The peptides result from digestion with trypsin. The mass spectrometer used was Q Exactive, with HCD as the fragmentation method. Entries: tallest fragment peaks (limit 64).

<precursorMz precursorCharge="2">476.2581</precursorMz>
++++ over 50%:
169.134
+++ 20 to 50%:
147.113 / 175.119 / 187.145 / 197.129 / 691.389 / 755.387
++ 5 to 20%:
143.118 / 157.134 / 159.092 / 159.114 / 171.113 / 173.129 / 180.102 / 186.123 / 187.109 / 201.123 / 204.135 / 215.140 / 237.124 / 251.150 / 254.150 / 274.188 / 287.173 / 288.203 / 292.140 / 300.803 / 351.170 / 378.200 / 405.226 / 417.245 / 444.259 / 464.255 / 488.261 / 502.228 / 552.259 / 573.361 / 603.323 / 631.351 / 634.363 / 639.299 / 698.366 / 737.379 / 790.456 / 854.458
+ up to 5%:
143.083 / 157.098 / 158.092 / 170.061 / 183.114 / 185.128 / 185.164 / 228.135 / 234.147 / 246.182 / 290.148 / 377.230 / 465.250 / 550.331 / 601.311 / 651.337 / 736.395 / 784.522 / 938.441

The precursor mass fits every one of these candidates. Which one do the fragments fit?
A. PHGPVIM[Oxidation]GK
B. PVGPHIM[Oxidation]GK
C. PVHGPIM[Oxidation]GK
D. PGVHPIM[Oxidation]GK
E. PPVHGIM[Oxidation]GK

Selected: B, PVGPHIM[Oxidation]GK. The b and y ions that match come to 7 for A, 12 for B, 9 for C, 8 for D and 6 for E.

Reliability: high, 99%
What each peak is: y1 147.113, int VG 157.098, a2 169.134, y2-H2O 186.123, y2-NH3 187.109, b2 197.129, y2 204.135, int HI 251.150, b3 254.150, y3-CH4SO 287.173, int GPH 292.140, y3 351.170, y7++ 378.200, int GPHI 405.226, precursor-CH4SO++ 444.259, y4 464.255, b5 488.261, int PHIM[Oxidation]G 552.259, y5 601.311, y6-CH4SO 634.363, y7-CH4SO 691.389, y6 698.366, y7 755.387, y8-CH4SO 790.456, y8 854.458